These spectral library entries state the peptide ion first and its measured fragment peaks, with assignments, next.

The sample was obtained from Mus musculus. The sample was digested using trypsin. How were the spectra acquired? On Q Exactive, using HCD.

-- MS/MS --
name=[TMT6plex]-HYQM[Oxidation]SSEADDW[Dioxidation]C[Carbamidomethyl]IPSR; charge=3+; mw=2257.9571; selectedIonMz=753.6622
| mass/charge | RA | Ion |
| --- | --- | --- |
| 1080.443 | 10 | y(8) |
| 965.418 | 11 | y(7) |
| 850.387 | 14 | y(6) |
| 741.387 | 11 | b(4)-CH4SO |
| 721.913 | 16 |  |
| 713.400 | 31 |  |
| 700.409 | 14 |  |
| 658.352 | 47 | b(3) |
| 653.880 | 24 |  |
| 653.379 | 11 |  |
| 632.317 | 12 | y(5) |
| 621.881 | 72 |  |
| 621.380 | 51 |  |
| 595.857 | 15 |  |
| 530.293 | 45 | b(2) |
| 502.299 | 20 | a(2) |
| 472.289 | 12 | y(4) |
| 472.219 | 10 |  |
| 437.709 | 10 | b(5)-H2O++ |
| 403.197 | 27 | b(4)++ |
| 376.276 | 23 |  |
| 371.198 | 19 |  |
| 367.230 | 94 | b(1) |
| 359.204 | 100 | y(3) |
| 343.255 | 10 |  |
| 342.178 | 15 | y(3)-NH3 |
| 341.194 | 11 | y(3)-H2O |
| 339.235 | 20 | a(1) |
| 329.680 | 77 | b(3)++ |
| 315.682 | 29 |  |
| 274.164 | 40 |  |
| 272.173 | 10 |  |
| 230.171 | 94 | tag ion |
| 176.160 | 14 |  |
| 175.119 | 45 | y(1) |
| 174.055 | 12 |  |
| 146.060 | 13 |  |
| 136.076 | 48 | imm Y |
| 110.072 | 17 | imm H |
| 101.072 | 13 | imm Q |
Estimated probability: 0.90

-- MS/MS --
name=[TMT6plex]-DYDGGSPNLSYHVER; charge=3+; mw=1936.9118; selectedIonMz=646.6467
| mass/charge | RA | Ion |
| --- | --- | --- |
| 1035.459 | 12 | b(8) |
| 903.471 | 16 | y(7) |
| 824.363 | 45 | b(6) |
| 806.353 | 30 | b(6)-H2O |
| 796.369 | 33 | a(6) |
| 790.385 | 41 | y(6) |
| 737.331 | 42 | b(5) |
| 703.352 | 26 | y(5) |
| 680.310 | 23 | b(4) |
| 658.398 | 40 |  |
| 648.343 | 72 |  |
| 638.290 | 54 |  |
| 631.370 | 16 |  |
| 630.367 | 13 |  |
| 623.288 | 58 | b(3) |
| 540.290 | 33 | y(4) |
| 517.283 | 13 |  |
| 508.261 | 22 | b(2) |
| 470.759 | 12 |  |
| 430.287 | 15 |  |
| 403.231 | 27 | y(3) |
| 388.162 | 18 | internal SYH |
| 376.277 | 14 |  |
| 345.197 | 29 | b(1) |
| 338.183 | 23 |  |
| 331.218 | 16 |  |
| 304.162 | 16 | y(2) |
| 301.130 | 14 | internal YH |
| 270.648 | 18 | y(4)++ |
| 237.135 | 18 | internal HV |
| 230.170 | 64 | tag ion |
| 212.103 | 63 | internal PN |
| 184.108 | 12 | internal PN-CO |
| 175.119 | 100 | y(1) |
| 167.082 | 16 |  |
| 158.093 | 19 | y(1)-NH3 |
| 136.076 | 34 | imm Y |
| 124.087 | 16 |  |
| 116.071 | 11 |  |
| 110.072 | 69 | imm H |
Estimated probability: 0.99

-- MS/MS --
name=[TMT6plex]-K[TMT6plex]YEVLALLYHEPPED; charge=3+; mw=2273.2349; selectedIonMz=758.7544
| mass/charge | RA | Ion |
| --- | --- | --- |
| 1389.894 | 5 |  |
| 1275.813 | 8 | b(7) |
| 1162.726 | 8 | b(6) |
| 1091.690 | 5 | b(5) |
| 978.603 | 6 | b(4) |
| 879.538 | 6 | b(3) |
| 702.374 | 6 |  |
| 701.873 | 5 |  |
| 694.951 | 20 | b(8)++ |
| 638.408 | 73 | b(7)++ |
| 624.410 | 5 |  |
| 587.429 | 5 | b(1) |
| 581.867 | 100 | b(6)++ |
| 581.364 | 6 |  |
| 567.870 | 4 |  |
| 546.348 | 44 | b(5)++ |
| 489.806 | 22 | b(4)++ |
| 475.808 | 11 |  |
| 457.194 | 85 | y(4) |
| 440.271 | 29 | b(3)++ |
| 430.173 | 5 | internal YHE |
| 426.274 | 7 |  |
| 360.141 | 58 | y(3) |
| 346.151 | 6 |  |
| 342.166 | 5 |  |
| 342.130 | 7 | y(3)-H2O |
| 324.156 | 9 | internal EPP |
| 301.130 | 10 | internal YH |
| 267.109 | 5 | internal HE |
| 263.088 | 5 | y(2) |
| 249.099 | 9 | internal HE-H2O |
| 245.077 | 16 | y(2)-H2O |
| 230.171 | 20 | tag ion |
| 227.103 | 40 | internal EP |
| 199.108 | 18 | internal EP-CO |
| 195.113 | 8 | internal PP |
| 175.119 | 5 |  |
| 136.076 | 10 | imm Y |
| 110.072 | 58 | imm H |
| 102.056 | 5 | imm E |
Estimated probability: 0.99